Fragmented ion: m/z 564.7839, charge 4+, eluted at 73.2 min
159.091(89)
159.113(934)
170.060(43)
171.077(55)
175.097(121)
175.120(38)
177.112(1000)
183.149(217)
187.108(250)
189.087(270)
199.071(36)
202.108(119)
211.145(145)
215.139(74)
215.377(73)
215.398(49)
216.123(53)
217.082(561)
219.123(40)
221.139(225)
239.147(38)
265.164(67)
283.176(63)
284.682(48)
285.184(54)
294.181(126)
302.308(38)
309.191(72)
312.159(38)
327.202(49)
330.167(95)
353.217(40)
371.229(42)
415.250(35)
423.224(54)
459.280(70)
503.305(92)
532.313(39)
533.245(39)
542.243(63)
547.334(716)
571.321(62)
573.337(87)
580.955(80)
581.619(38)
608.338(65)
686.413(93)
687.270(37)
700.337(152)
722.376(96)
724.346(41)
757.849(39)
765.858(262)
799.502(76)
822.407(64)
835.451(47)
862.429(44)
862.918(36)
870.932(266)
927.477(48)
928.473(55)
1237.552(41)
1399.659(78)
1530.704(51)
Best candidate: SVSELPIMHQD(-18.01)W(+15.99)LNGKEFK - low, 55% or SVSELPIMH(+15.99)QD(-18.01)WLNGKEFK - very low, 25% or SVSELPIM(+15.99)HQD(-18.01)WLNGKEFK - very low, 5%
The fragments leave the site open.
Observed mass: 2255.106 Da
What each peak is for the leading candidate: {"159.09": "Imm-W", "159.11": "a2", "187.11": "b2", "294.18": "y2", "330.17": "internal-SEL", "423.22": "y3", "580.96": "y14^3+", "608.34": "y5", "700.34": "y11^2+", "722.38": "y6", "765.86": "y12^2+", "822.41": "y13^2+", "835.45": "y7", "862.43": "y14-NH3^2+", "870.93": "y14^2+", "927.48": "y15^2+", "1399.66": "y11", "1530.70": "y12"}

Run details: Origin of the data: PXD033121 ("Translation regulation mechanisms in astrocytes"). The sample was taken from Mus musculus. Digestion was done with trypsin. Fragmentation was carried out by HCD, with Q Exactive HF as the instrument.